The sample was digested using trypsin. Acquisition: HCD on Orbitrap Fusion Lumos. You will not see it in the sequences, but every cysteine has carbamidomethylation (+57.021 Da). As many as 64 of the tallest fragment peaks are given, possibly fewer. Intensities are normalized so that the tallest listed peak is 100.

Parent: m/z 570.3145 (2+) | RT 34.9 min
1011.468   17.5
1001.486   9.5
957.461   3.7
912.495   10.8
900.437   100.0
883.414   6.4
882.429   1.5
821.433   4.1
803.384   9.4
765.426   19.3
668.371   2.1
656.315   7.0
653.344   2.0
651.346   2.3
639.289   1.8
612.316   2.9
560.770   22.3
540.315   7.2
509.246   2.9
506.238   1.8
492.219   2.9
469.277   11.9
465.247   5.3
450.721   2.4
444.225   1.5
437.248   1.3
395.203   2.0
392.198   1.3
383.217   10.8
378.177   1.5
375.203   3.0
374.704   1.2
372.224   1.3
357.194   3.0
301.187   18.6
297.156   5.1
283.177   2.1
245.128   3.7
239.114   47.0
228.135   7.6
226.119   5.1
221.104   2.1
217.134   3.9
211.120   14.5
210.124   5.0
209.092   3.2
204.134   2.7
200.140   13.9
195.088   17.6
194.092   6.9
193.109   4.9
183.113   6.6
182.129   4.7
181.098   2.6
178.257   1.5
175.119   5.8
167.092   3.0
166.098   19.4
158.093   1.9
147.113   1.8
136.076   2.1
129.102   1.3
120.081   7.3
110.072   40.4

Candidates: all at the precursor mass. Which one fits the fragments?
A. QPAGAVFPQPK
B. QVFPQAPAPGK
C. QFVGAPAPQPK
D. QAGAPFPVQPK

Selected: B, QVFPQAPAPGK. Totals of matched b and y ions: 5 for A, 12 for B, 7 for C and 2 for D.

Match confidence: 99%
Ions assigned: 765.426 y8, 301.187 y3, 200.140 a2, 469.277 y5, 912.495 y9, 383.217 y8²⁺, 228.135 b2, 120.081 immonium F, 540.315 y6, 465.247 int PQAPA, 226.119 int APG, 297.156 int PQA, 210.124 b2-H2O, 821.433 b8-H2O, 357.194 b3-H2O, 375.203 b3, 204.134 y2, 651.346 y7-NH3, 668.371 y7, 283.177 y3-H2O, 653.344 b6-H2O, 147.113 y1, 444.225 int FPQA, 372.224 y4, 129.102 y1-H2O, 374.704 y8-NH3²⁺